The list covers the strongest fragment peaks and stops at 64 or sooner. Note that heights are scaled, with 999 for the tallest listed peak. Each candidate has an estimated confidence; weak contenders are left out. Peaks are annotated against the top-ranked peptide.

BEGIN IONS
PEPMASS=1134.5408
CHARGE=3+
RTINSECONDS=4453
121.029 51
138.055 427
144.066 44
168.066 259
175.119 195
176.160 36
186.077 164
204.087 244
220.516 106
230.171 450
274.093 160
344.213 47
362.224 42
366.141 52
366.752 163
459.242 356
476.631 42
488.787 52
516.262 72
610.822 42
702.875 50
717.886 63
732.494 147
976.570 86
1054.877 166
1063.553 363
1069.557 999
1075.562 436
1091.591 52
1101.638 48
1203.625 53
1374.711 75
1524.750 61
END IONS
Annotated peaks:
mz,ion
175.119,y1
230.171,intact tag
344.213,b1
366.752,y4++
459.242,b2
488.787,y6++
516.262,b3
610.822,y8++
702.875,b9++
717.886,y10++
732.494,y4
976.570,y6
1091.591,y7
1101.638,b6
Call: (+229.16)-NDGVK(+229.16)ESSES(+79.97)TNT(+79.97)TIEDEDTK(+229.16)VR [outside chance, 15%]; else (+229.16)-NDGVK(+229.16)ESSES(+79.97)T(+79.97)NTTIEDEDTK(+229.16)VR [outside chance, 10%]; else (+229.16)-NDGVK(+229.16)ESSEST(+79.97)NT(+79.97)TIEDEDTK(+229.16)VR [outside chance, 10%]; else (+229.16)-NDGVK(+229.16)ESSES(+79.97)TNTT(+79.97)IEDEDTK(+229.16)VR [outside chance, 5%]
Too few site-determining ions to place the modification firmly.

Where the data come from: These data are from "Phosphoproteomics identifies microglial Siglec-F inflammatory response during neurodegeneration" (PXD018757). Origin (species): Mus musculus. Conditions of this sample: method: TMT labelled, phosphopeptide enrichment, LC-MS/MS. Digestion was done with trypsin. For these spectra the fragmentation method was HCD.